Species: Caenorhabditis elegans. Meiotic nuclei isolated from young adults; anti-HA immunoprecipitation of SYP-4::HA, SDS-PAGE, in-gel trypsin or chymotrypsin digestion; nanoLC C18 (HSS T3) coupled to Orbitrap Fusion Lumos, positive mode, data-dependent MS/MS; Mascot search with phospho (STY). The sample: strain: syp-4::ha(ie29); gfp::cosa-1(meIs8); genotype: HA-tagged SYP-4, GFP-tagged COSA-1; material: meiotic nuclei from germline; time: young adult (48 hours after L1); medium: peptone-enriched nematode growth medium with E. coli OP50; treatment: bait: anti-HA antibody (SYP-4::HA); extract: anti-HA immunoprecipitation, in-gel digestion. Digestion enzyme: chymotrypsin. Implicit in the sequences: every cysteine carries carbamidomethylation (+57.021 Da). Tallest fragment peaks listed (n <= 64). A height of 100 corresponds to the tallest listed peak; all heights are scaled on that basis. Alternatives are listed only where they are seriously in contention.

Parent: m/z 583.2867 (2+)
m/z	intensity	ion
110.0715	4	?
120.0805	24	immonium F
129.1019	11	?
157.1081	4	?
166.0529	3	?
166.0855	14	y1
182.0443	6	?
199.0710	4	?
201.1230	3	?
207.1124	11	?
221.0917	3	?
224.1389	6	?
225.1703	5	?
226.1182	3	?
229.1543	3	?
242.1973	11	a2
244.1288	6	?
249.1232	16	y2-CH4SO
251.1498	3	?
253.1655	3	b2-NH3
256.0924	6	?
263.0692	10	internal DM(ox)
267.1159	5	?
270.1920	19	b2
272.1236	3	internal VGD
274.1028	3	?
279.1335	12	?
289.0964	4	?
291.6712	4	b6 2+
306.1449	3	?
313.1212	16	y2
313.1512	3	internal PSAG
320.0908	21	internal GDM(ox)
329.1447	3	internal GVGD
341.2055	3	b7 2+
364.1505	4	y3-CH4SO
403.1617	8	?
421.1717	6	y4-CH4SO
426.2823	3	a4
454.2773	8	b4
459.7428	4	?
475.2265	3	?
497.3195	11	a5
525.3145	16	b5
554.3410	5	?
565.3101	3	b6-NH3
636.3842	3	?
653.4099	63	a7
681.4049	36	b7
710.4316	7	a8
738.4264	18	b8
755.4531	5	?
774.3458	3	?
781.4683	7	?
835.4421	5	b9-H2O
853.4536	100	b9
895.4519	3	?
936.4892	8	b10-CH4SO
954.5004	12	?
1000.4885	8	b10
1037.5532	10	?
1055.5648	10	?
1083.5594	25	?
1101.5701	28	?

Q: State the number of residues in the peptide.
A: It has 11 residues.

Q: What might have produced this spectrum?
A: RLPSAGVGDM(ox)F (0.99)

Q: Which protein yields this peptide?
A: Large ribosomal subunit protein uL14 (rpl-23, P48158), residues 51 to 61.

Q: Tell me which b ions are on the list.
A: b2, b4, b5, b6, b7, b8, b9 and b10.